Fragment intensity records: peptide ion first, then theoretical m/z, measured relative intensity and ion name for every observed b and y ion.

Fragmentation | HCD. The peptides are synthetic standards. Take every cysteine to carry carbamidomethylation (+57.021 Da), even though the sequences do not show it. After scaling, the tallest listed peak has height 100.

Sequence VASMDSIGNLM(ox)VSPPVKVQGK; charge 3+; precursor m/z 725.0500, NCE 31
(147.113 9) y1, (171.113 51) b2, (204.134 14) y2, (258.145 35) b3, (332.193 14) y3
(378.242 3) y7^2, (389.185 1) b4, (426.769 19) y8^2, (431.261 15) y4, (470.285 6) y9^2
(504.212 4) b5, (559.356 16) y5, (591.244 1) b6, (593.337 4) y11^2, (649.879 7) y12^2
(658.425 2) y6, (706.900 4) y13^2, (735.411 25) y14^2, (755.477 17) y7, (791.953 8) y15^2
(835.469 15) y16^2, (852.530 100) y8, (875.393 5) b9, (892.982 16) y17^2, (939.562 45) y9
(958.503 3) y18^2, (985.508 1) b19^2, (988.477 4) b10, (1002.019 9) y19^2, (1037.537 3) y20^2
(1038.631 21) y10, (1135.512 2) b11, (1185.666 12) y11, (1298.750 5) y12, (1412.793 1) y13
(1469.814 4) y14

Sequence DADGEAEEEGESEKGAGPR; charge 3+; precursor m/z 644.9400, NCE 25
(175.119 2) y1, (187.071 39) b2, (302.098 25) b3, (359.120 7) b4, (457.252 5) y5
(488.162 14) b5, (494.246 7) y10^2, (558.768 9) y11^2, (559.199 4) b6, (623.289 23) y12^2
(687.810 39) y13^2, (723.329 100) y14^2, (787.850 19) y15^2, (816.361 65) y16^2, (873.874 83) y17^2
(987.485 3) y10

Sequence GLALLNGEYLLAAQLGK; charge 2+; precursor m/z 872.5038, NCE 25
(147.113 4) y1, (171.113 16) b2, (204.134 30) y2, (242.150 100) b3, (317.218 27) y3
(355.234 95) b4, (407.263 1) y8^2, (445.277 29) y4, (468.318 45) b5, (516.314 40) y5
(582.361 10) b6, (587.351 54) y6, (638.848 2) y12^2, (639.382 3) b7, (695.390 6) y13^2
(700.435 38) y7, (751.932 9) y14^2, (768.425 6) b8, (787.451 4) y15^2, (813.519 27) y8
(843.993 1) y16^2, (931.488 6) b9, (976.583 38) y9, (1044.572 7) b10, (1105.625 13) y10
(1157.656 5) b11, (1162.647 54) y11, (1228.694 4) b12, (1276.690 82) y12, (1299.731 3) b13
(1389.774 36) y13, (1427.789 2) b14, (1502.858 4) y14, (1540.873 2) b15, (1573.895 1) y15
(1597.895 1) b16

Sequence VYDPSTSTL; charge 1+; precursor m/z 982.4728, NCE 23
(263.139 1) b2, (378.166 5) b3, (421.229 2) y4, (475.219 3) b4, (508.261 1) y5
(562.251 8) b5, (605.314 100) y6, (663.298 26) b6, (720.341 37) y7, (750.330 36) b7
(851.378 30) b8, (883.404 2) y8

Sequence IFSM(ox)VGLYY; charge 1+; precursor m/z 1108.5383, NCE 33
(182.081 4) y1, (261.160 79) b2, (345.145 58) y2, (348.192 100) b3, (495.227 65) b4
(594.296 26) b5, (614.318 5) y5, (651.317 65) b6, (764.401 11) b7, (927.464 6) b8

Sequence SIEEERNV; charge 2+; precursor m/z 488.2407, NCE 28
(118.086 2) y1, (201.123 21) b2, (232.129 1) y2, (330.166 2) b3, (388.230 5) y3
(459.209 1) b4, (517.273 17) y4, (646.315 26) y5, (744.352 2) b6, (775.358 100) y6
(858.395 1) b7, (888.442 1) y7

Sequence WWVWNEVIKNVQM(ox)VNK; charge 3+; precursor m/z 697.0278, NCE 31
(147.113 18) y1, (261.156 25) y2, (360.224 6) y3, (373.166 45) b2, (472.234 7) b3
(488.766 6) y8^2, (507.260 14) y4, (635.318 8) y5, (716.385 39) y12^2, (734.387 5) y6
(809.424 53) y13^2, (848.429 26) y7, (858.959 100) y14^2, (951.998 26) y15^2, (971.985 19) b15^2
(976.524 29) y8, (1089.609 7) y9